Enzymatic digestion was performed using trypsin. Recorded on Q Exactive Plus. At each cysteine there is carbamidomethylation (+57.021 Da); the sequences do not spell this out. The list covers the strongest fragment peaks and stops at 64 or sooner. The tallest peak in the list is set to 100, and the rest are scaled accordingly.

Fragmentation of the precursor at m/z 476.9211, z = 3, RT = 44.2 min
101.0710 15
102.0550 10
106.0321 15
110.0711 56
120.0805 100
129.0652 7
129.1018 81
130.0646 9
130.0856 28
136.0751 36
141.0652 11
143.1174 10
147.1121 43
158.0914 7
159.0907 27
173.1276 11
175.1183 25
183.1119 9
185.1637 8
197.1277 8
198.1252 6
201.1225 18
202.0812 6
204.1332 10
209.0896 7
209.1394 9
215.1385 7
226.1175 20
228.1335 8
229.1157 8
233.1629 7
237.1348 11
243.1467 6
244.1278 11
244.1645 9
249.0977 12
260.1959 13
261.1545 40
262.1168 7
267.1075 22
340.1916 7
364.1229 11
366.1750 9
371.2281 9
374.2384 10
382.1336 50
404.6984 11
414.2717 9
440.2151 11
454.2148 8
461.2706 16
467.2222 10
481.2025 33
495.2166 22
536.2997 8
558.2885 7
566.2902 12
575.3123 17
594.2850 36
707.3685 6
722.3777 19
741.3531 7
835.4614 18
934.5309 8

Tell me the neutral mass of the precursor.
1427.741 Da, found by subtracting 1.00728 from the m/z and multiplying the difference by 3.

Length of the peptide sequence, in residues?
Its length is 12 residues.

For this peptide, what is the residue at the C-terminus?
Lysine, i.e. K.

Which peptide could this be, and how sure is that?
IDEHVIFNSLNK, very strong

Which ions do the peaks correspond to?
immonium E 102.0550 | immonium H 110.0711 | immonium F 120.0805 | y1-H2O 129.1018 | y1-NH3 130.0856 | y1 147.1121 | a2 201.1225 | internal NS 202.0812 | internal HV-CO 209.1394 | internal LN 228.1335 | b2 229.1157 | internal HV 237.1348 | y2-NH3 244.1278 | internal EH-H2O 249.0977 | y2 261.1545 | internal FN 262.1168 | internal EH 267.1075 | internal DEH-H2O 364.1229 | internal EHV 366.1750 | y3 374.2384 | internal DEH 382.1336 | y4 461.2706 | a4 467.2222 | internal DEHV 481.2025 | b4 495.2166 | y9++ 536.2997 | y5-NH3 558.2885 | a5 566.2902 | y5 575.3123 | b5 594.2850 | b6 707.3685 | y6 722.3777 | y7 835.4614 | y8 934.5309

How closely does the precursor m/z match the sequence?
The theoretical value, m/z 476.9209, yields a relative error of +0.4 ppm.